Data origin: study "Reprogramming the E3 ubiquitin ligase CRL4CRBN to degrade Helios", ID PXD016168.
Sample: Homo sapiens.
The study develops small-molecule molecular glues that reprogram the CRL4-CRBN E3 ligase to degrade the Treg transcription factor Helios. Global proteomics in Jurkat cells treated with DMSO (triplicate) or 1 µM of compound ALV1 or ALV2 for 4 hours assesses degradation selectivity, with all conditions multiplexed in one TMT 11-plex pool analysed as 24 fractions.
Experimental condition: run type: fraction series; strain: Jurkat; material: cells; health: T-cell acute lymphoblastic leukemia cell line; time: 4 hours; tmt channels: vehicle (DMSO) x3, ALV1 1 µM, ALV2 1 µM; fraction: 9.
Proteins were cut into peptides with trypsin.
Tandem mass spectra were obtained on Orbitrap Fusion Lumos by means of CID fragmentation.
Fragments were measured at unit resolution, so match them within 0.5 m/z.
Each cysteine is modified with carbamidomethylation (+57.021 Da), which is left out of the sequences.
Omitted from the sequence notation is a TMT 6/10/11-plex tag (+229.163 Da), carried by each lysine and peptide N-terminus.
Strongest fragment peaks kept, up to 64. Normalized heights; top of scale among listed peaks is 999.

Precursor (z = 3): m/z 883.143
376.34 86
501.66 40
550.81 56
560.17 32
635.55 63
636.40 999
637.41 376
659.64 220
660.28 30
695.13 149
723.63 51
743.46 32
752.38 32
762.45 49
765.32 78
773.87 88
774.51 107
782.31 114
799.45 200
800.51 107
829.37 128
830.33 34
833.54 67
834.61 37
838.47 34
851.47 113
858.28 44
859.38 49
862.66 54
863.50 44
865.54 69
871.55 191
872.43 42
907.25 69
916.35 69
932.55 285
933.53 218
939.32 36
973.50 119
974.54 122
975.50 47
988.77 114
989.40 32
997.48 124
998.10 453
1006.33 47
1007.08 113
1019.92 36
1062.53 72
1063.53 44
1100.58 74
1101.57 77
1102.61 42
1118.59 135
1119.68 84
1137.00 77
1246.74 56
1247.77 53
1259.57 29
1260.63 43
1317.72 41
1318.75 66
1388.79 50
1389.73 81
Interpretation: SNFIAAVSVQAAGTQSSYPYK (confidence 99%)
Mods: only the fixed ones
Calculated monoisotopic mass: 2646.4059 Da
Share of listed intensity explained: 53%
Bonds covered: 12 of 20
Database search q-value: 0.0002
From protein: Ribokinase (RBKS, Q9H477)
Measured neutral mass: 2646.407 Da
Residues the ladder does not order: S1-A5, S8-V9, G13-T14, P19-Y20
Explained peaks: [(636.40, "y3"), (637.41, "y3 M+1"), (932.55, "b7"), (659.64, "b11^2"), (933.53, "b7 M+1"), (799.45, "y4"), (695.13, "b12^2"), (1118.59, "b9"), (997.48, "b18-H2O^2"), (973.50, "y6"), (800.51, "y4 M+1"), (773.87, "b14^2"), (376.34, "y1"), (1119.68, "b9 M+1"), (833.54, "b6"), (1246.74, "b10"), (1247.77, "b10 M+1"), (1388.79, "b12"), (762.45, "b5"), (1317.72, "b11"), (834.61, "b6 M+1"), (1259.57, "y9")]